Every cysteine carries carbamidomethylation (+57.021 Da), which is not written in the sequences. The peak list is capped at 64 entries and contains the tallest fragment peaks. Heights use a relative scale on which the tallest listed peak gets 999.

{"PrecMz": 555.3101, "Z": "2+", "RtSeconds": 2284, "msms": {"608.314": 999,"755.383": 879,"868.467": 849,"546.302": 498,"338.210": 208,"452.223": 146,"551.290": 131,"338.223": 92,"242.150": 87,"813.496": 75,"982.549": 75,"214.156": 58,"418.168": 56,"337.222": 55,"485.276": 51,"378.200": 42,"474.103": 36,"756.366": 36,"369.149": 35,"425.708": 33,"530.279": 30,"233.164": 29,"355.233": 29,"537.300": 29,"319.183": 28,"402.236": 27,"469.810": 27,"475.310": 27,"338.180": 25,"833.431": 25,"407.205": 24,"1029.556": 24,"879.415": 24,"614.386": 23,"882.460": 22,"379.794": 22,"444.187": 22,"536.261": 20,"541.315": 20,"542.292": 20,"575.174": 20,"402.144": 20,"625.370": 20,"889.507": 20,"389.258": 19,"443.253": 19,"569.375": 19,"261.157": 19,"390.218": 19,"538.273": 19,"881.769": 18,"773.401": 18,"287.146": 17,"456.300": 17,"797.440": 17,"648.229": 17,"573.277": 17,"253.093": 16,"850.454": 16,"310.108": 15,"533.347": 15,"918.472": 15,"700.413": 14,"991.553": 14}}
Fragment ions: 338.180 (y2), 452.223 (y3), 551.290 (y4), 608.314 (y5), 755.383 (y6), 378.200 (y6++), 868.467 (y7), 242.150 (b2), 355.233 (b3), 337.222 (b3-H2O), 338.210 (b3-NH3), 485.276 (b4-NH3), 541.315 (b5-H2O), 542.292 (b5-NH3), 918.472 (b8-NH3), 214.156 (a2), 546.302 (prec-H2O++), 233.164 (LF-CO internal), 261.157 (LF internal)
Suggested sequence: QILFGVNYR
Confidence in the match: 99%
Mass error: +2.4 ppm | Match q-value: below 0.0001 | Source protein: TonB-dependent receptor (CCNA_01830, A0A0H3CAE7) | Location: 944-952 | Residues whose order the peaks leave open: Q1-I2, Y8-R9

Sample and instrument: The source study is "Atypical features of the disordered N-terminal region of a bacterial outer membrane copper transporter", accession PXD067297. The material is from Caulobacter vibrioides NA1000. Periplasmic/OM extraction with Zwittergent, FASP digestion with trypsin or trypsin/Glu-C, nanoElute C18 column, timsTOF Pro PASEF, Mascot search. Conditions of this sample: strain: NA1000; medium: PYE. Cleavage enzyme: trypsin. Spectra from timsTOF Pro.